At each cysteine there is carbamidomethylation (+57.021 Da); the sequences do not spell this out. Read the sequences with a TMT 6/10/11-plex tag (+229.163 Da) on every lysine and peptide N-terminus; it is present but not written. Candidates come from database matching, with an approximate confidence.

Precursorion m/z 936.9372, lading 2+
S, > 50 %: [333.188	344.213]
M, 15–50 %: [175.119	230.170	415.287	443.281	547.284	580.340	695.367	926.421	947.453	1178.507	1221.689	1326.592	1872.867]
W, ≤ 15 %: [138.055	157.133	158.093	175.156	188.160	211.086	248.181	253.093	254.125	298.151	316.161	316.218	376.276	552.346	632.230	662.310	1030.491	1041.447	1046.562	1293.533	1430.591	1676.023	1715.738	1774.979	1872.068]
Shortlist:
#1 NVHDHDTYDVDGTR (confidence 99%)
Formula: C75[13C]4H118N23[15N]O29
Precursor error: -0.1 ppm
Intensity explained: 80%
Stretches of unproven order: T7-Y8, V10-D11, G12-T13
Matched peaks: 175.119 y1, 333.188 y3, 547.284 y5, 662.310 y6, 926.421 y8, 1041.447 y9, 1178.507 y10, 1293.533 y11, 1430.591 y12, 344.213 b1, 443.281 b2, 580.340 b3, 695.367 b4, 947.453 b6, 1326.592 b9, 158.093 y1-NH3, 316.161 y3-NH3, 1030.491 b7-H2O, 316.218 a1, 415.287 a2, 552.346 a3, 1872.867 parent, 253.093 int. HD, 230.170 intact tag

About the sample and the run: Digestion of the proteins employed trypsin. Recorded on Q Exactive. Peaks come from MaxQuant's processed lists, in which most multiply charged fragments are given as 1+.